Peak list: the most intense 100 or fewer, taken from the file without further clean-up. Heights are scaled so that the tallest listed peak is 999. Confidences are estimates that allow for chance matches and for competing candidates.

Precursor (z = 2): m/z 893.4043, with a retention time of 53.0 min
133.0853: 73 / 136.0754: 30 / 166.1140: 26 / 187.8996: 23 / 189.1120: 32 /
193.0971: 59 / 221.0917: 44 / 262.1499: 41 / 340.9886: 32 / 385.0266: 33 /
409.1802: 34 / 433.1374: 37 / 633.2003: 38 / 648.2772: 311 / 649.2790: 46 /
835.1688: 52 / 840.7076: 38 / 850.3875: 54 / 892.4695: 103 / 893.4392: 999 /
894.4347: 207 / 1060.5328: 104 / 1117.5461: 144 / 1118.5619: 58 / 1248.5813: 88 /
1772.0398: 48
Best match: GYESTMGPIDESKESR, probability 0.90
Monoisotopic mass: 1784.7887 Da | Precursor error: +3.0 ppm | Backbone bonds with an ion: 6 of 15 | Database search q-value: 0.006 | Order not shown by the fragments: G1-Y2, E3-T5, P8-I9, D10-E14, S15-R16
Assignments:
Imm-Y: 136.0754
a2: 193.0971
b2: 221.0917
y2: 262.1499
y7: 850.3875
y9: 1060.5328
y10: 1117.5461
y11: 1248.5813

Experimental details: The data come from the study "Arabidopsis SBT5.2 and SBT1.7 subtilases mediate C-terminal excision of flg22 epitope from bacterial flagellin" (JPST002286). The digesting enzyme was trypsin. Fragmentation was carried out by HCD, with Q Exactive as the instrument.